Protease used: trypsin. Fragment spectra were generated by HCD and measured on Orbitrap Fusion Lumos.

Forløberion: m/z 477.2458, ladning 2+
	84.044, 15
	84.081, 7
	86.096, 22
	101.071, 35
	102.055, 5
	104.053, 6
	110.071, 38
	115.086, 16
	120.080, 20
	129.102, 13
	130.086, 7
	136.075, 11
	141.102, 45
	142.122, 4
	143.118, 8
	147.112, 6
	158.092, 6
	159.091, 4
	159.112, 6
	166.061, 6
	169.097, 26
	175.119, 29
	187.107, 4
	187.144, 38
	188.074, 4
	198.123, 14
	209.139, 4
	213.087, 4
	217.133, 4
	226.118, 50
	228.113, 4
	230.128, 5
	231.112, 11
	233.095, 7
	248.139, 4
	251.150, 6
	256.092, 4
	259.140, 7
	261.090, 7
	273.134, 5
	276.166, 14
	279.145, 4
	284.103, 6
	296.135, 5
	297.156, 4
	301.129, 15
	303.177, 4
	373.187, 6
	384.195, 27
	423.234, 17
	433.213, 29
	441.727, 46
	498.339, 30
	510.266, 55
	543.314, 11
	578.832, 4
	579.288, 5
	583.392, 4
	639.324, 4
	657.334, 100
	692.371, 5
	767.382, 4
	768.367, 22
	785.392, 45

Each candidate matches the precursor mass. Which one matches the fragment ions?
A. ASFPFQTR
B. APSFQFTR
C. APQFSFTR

The answer is APQFSFTR, option C. Match counts for b and y ions: 3 for A, 6 for B and 9 for C.

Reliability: 0.99
Peak labels:
m/z 84.044: imm Q-NH3
m/z 101.071: imm Q
m/z 120.080: imm F
m/z 141.102: a2
m/z 158.092: y1-NH3
m/z 169.097: b2
m/z 175.119: y1
m/z 198.123: internal PQ-CO
m/z 226.118: internal PQ
m/z 259.140: y2-NH3
m/z 276.166: y2
m/z 279.145: b3-H2O
m/z 297.156: b3
m/z 373.187: internal PQF
m/z 384.195: y6-H2O 2+
m/z 423.234: y3
m/z 433.213: y7-NH3 2+
m/z 441.727: y7 2+
m/z 510.266: y4
m/z 639.324: y5-H2O
m/z 657.334: y5
m/z 767.382: y6-H2O
m/z 768.367: y6-NH3
m/z 785.392: y6